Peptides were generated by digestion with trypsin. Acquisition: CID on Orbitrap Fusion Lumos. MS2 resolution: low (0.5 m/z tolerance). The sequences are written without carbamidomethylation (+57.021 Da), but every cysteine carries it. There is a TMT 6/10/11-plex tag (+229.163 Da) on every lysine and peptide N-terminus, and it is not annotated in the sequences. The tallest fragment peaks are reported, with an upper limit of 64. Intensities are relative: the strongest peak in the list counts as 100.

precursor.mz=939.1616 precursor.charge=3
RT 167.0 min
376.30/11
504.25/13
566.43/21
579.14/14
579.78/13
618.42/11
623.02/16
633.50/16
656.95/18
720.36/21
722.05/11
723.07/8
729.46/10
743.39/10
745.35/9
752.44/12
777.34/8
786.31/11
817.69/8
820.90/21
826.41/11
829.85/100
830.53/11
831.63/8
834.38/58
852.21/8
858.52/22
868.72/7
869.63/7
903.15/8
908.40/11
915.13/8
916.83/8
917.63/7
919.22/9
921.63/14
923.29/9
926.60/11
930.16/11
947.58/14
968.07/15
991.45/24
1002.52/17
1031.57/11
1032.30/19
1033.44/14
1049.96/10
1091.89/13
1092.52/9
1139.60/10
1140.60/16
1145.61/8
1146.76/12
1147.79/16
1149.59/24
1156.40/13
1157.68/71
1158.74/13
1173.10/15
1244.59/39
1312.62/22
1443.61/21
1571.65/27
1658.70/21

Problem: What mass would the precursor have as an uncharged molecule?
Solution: Neutral mass = 3 × (m/z − 1.00728) = 2814.463 Da.

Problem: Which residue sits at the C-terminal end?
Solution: It is lysine (K).

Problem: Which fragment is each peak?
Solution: 376.30 -> y1 +K, 504.25 -> y2 +Q, 633.50 -> y3 +E, 720.36 -> y4 +S, 834.38 -> y5 +N, 947.58 -> y6 +L, 1157.68 -> y8 +PL, 1244.59 -> y9 +S, 623.02 -> y9^2, 752.44 -> y11^2 +MQ, 745.35 -> b5, 858.52 -> b6 +L, 1002.52 -> b8 +GS, 1149.59 -> b9 +F, 1312.62 -> b10 +Y, 656.95 -> b10^2, 1443.61 -> b11 +M, 1571.65 -> b12 +Q, 786.31 -> b12^2, 1658.70 -> b13 +S, 829.85 -> b13^2, 991.45 -> b16^2 +PLL, 1091.89 -> b18^2 +NS, 1139.60 -> y8-H2O, 1140.60 -> y8-NH3, 777.34 -> b12-H2O^2, 820.90 -> b13-H2O^2, 869.63 -> b14-H2O^2, 1158.74 -> y8 13C

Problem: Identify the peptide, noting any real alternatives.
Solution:
- ATTQNLGSFYMQSPLLNSEQK, 99%